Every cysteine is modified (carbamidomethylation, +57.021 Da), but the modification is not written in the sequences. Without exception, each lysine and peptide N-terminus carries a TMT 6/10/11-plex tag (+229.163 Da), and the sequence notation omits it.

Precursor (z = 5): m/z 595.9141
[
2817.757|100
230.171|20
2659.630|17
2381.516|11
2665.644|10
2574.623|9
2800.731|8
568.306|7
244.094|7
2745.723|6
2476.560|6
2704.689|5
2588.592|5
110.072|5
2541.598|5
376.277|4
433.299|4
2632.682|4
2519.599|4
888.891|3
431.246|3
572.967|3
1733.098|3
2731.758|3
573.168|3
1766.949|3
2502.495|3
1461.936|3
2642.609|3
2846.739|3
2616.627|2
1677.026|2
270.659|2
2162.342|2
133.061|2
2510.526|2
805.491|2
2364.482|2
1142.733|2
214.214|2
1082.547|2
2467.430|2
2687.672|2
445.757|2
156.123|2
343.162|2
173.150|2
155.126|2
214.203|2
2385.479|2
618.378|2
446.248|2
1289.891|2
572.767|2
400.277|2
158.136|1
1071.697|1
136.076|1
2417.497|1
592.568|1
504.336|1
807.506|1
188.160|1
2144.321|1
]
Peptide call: SNHISQEGVMHKEYCVNQK - strong
Chemical formula: C119[13C]12H210N33[15N]3O38S2 | Mass error: -0.7 ppm | Share of listed intensity explained: 14% | Bond coverage: 6 of 18 | Organism: Homo sapiens
Identified fragments: 230.171: whole tag, 568.306: b3, 110.072: immonium H, 376.277: y1, 431.246: b2, 1082.547: b8, 618.378: y3, 136.076: immonium Y, 504.336: y2

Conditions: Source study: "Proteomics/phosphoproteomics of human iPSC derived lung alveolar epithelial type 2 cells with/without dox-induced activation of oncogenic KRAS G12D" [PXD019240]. The sample is from Homo sapiens. Protein digestion was performed with trypsin. The data come from Q Exactive HF-X. Processing: isotope clusters collapsed and converted to charge 1; other peaks left as measured.